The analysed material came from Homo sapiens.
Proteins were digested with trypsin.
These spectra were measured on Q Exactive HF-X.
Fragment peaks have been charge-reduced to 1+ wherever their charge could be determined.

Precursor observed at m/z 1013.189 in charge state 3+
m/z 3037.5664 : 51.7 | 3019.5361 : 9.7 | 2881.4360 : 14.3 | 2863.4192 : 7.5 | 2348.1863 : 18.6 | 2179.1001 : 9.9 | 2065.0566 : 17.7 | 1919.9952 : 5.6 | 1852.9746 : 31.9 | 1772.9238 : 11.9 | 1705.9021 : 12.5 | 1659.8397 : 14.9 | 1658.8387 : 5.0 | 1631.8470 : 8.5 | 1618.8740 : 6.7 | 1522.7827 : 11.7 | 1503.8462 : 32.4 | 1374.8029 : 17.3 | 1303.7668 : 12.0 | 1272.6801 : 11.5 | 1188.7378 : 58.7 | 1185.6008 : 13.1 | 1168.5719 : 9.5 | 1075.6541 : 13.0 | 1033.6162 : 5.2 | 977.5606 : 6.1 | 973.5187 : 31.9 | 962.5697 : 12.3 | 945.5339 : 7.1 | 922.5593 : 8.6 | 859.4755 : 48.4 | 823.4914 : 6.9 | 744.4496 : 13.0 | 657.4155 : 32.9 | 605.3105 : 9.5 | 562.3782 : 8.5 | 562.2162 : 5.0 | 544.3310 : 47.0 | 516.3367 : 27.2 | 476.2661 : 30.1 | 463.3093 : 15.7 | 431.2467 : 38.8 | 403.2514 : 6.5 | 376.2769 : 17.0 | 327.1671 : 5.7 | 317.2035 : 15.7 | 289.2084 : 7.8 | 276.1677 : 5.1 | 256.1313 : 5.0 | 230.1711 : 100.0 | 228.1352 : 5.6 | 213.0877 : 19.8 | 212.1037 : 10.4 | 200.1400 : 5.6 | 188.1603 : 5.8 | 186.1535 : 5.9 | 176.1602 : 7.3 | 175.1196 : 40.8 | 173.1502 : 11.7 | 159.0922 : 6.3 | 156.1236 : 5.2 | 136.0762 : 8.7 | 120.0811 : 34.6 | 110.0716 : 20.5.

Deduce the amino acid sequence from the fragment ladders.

The precursor appears at m/z 1013.189 with charge 3+; its neutral mass is 3036.545 Da.

From a start of water plus a proton (19.018), the y ions read from the C-terminal end:
y1 175.1196: +156.1018 = R
y? 476.2661: +301.1465 = an unresolved gap
y? 605.3105: +129.0444 = E
y? 962.5697: +357.2592 = K(+229.16)
y? 1075.6541: +113.0844 = L/I
y? 1188.7378: +113.0837 = L/I
y? 1303.7668: +115.0290 = D
y? 1374.8029: +71.0361 = A
y? 1503.8462: +129.0433 = E
y? 1618.8740: +115.0278 = D
y? 1705.9021: +87.0281 = S
y? 1852.9746: +147.0725 = F
y? 2065.0566: +212.0820 = a gap that could be D + P
y? 2179.1001: +114.0435 = N
Delta (MH+ - last y): 858.45 = an unresolved gap

b series, read from the N-terminus, starting from a proton (1.007):
b1 317.2035: +316.1962 = S with the terminal +229.16
b2 431.2467: +114.0432 = N
b3 544.3310: +113.0843 = L/I
b4 657.4155: +113.0845 = L/I
b5 744.4496: +87.0341 = S
b6 859.4755: +115.0259 = D
b7 973.5187: +114.0432 = N
b9 1185.6008: +212.0821 = a gap that could be D + P

Sequence with mass gaps: [TMT6plex]-SNLLSDN<212.0821>FSDEADLLK[TMT6plex]E<301.1465>R. Leu and Ile weigh the same, so both are written L.

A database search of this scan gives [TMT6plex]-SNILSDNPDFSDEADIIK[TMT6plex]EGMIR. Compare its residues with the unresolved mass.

- PD: calculated 212.080, observed 212.0821
- GMI: calculated 301.146, observed 301.1465
The peptide's calculated mass is 3036.548 Da.

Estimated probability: 99%
Ions assigned: 120.0811 [Imm-F] | 175.1196 [y1] | 200.1400 [int NI-CO] | 212.1037 [int NP] | 213.0877 [int PD] | 228.1352 [int NI] | 230.1711 [tag ion] | 289.2084 [a1] | 317.2035 [b1] | 403.2514 [a2] | 431.2467 [b2] | 476.2661 [y4] | 516.3367 [a3] | 544.3310 [b3] | 562.2162 [int PDFSD] | 605.3105 [y5] | 657.4155 [b4] | 744.4496 [b5] | 859.4755 [b6] | 945.5339 [y6-NH3] | 962.5697 [y6] | 973.5187 [b7] | 1075.6541 [y7] | 1168.5719 [b9-NH3] | 1185.6008 [b9] | 1188.7378 [y8] | 1303.7668 [y9] | 1374.8029 [y10] | 1503.8462 [y11] | 1618.8740 [y12] | 1705.9021 [y13] | 1852.9746 [y14] | 2065.0566 [y16] | 2179.1001 [y17] | 3037.5664 [precursor]